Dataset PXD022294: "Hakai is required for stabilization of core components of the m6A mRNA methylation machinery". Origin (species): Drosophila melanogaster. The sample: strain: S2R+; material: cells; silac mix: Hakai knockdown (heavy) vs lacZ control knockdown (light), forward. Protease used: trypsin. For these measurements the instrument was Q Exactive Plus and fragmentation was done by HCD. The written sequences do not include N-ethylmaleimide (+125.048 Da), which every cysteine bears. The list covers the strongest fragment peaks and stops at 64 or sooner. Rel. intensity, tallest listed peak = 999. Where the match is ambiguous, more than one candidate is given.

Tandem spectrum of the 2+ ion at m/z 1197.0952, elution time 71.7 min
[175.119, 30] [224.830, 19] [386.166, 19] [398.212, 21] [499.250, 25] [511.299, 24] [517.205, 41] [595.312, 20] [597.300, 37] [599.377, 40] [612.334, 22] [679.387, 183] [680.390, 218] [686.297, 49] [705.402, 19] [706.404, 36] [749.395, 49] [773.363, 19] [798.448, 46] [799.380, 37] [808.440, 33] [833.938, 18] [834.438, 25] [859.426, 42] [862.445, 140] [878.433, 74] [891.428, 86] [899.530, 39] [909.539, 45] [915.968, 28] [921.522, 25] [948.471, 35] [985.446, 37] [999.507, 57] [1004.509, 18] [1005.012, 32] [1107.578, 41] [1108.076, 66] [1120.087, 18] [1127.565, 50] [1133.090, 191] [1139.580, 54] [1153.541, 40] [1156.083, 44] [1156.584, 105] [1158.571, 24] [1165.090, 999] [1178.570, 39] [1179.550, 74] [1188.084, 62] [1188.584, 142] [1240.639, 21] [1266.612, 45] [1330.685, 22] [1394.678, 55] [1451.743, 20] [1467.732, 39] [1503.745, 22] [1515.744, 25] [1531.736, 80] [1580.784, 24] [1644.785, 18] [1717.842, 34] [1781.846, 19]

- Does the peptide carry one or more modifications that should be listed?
  Yes, specifically oxidation on M9 and oxidation on M18.

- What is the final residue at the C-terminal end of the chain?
  That is arginine (R).

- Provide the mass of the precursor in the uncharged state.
  Taking the proton mass 1.00728 off the m/z and then multiplying by 2 gives 2392.176 Da.

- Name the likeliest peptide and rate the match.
  DGNVLLHEM(ox)QIQHPTASM(ox)IAR (prob. 99%)

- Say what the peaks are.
    1165.090 p-CH4SO++
  1188.584 p-NH3++
  862.445 y8
  891.428 y15++
  1531.736 b13
  878.433 b8
  1108.076 y20-CH4SO++ 13C
  1188.084 p-H2O++
  999.507 y9
  1394.678 b12
  1139.580 y20++
  1127.565 y10
  749.395 b7
  798.448 y8-CH4SO
  1266.612 b11
  859.426 y15-CH4SO++
  1107.578 y20-CH4SO++
  1153.541 b10
  1467.732 b13-CH4SO
  1717.842 y15-CH4SO
  1005.012 y17++ 13C
  175.119 y1
  1515.744 y13
  499.250 b5
  1580.784 y14-CH4SO
  1503.745 a13
  1330.685 b12-CH4SO
  612.334 b6
  1240.639 y11
  1451.743 y13-CH4SO
  595.312 b6-NH3
  1781.846 y15
  386.166 b4
  1644.785 y14
  1004.509 y17++

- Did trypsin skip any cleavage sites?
  Zero missed sites.

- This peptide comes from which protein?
  Chaperonin containing TCP1 subunit 6 (CCT6, Q9VXQ5), residues 59 to 79.

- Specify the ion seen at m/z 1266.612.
  m/z 1266.612 represents b11, namely the first 11 residues (DGNVLLHEMQI), charge 1+.